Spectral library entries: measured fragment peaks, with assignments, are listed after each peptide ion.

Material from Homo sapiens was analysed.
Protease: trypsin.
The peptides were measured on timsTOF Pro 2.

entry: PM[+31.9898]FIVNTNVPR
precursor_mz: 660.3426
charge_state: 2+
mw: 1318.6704
mass_to_charge: [261.09,330.17,367.67,404.21,408.16,425.32,441.22,447.54,475.29,485.32,493.25,494.15,495.27,499.19,502.75,521.24,542.26,586.33,598.29,614.26,620.31,631.82,636.33,644.33,651.86,700.37,703.35,712.36,716.32,723.37,733.32,735.36,748.46,768.43,784.52,785.34,797.35,799.44,819.46,847.38,889.48,893.47,895.38,896.40,897.58,898.40,912.52,922.42,932.43,950.43,991.51,995.47,1018.56,1022.55,1044.56,1059.60,1094.52,1096.54,1106.58,1207.58,1222.61,1300.67,1319.66,1321.69]
i: [13,4,6,4,40,7,6,4,4,4,22,7,4,5,7,24,5,11,6,7,8,7,7,6,8,59,6,6,8,5,85,8,7,5,4,5,4,89,15,4,16,11,6,38,9,5,24,6,7,9,4,33,10,8,7,59,10,17,21,6,65,10,100,28]
ann: ["b2",null,null,null,"b3",null,null,null,null,null,null,null,null,null,null,"b4",null,"y5",null,null,"b5",null,null,null,null,"y6",null,null,null,null,null,null,null,null,null,null,null,"y7",null,null,null,null,null,null,null,null,"y8",null,"b8-NH3",null,null,null,null,null,null,"y9",null,null,null,null,"y10",null,null,null]
Conf.: very likely, 90%

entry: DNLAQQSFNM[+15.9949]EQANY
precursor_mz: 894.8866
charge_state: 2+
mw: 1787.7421
mass_to_charge: [343.16,414.20,542.26,624.26,625.24,627.31,630.33,631.26,646.23,656.29,670.31,679.18,694.28,705.29,708.27,724.29,725.23,728.80,735.33,736.27,739.33,741.31,745.86,754.28,756.37,757.34,771.29,779.35,795.33,824.34,853.34,855.36,855.94,877.30,877.41,885.35,887.38,896.85,904.41,938.36,989.45,1002.29,1067.46,1118.55,1211.50,1230.49,1247.50,1249.49,1277.56,1294.53,1430.62,1475.62,1515.68,1529.71,1604.62,1702.84,1703.85,1745.88,1754.76,1770.79,1786.74,1787.74,1887.87,2180.97]
i: [59,39,24,14,23,15,13,13,13,19,39,12,12,19,45,21,14,13,13,12,31,23,13,25,19,24,19,16,16,14,13,31,78,23,20,85,37,12,24,12,21,13,13,12,16,14,14,13,13,17,33,33,23,77,20,34,41,27,27,57,72,100,17,19]
ann: ["b3","b4","b5","y5",null,null,null,null,null,null,"b6",null,null,null,null,null,null,null,null,null,"b7-H2O",null,null,"y6-NH3",null,"b7","y6",null,null,null,null,null,null,null,null,"y7","b8-NH3",null,"b8",null,null,null,null,null,null,"y10-NH3","y10",null,null,"b11",null,"b13-H2O",null,null,null,null,null,null,null,null,null,null,null,null]
Conf.: very likely, 90%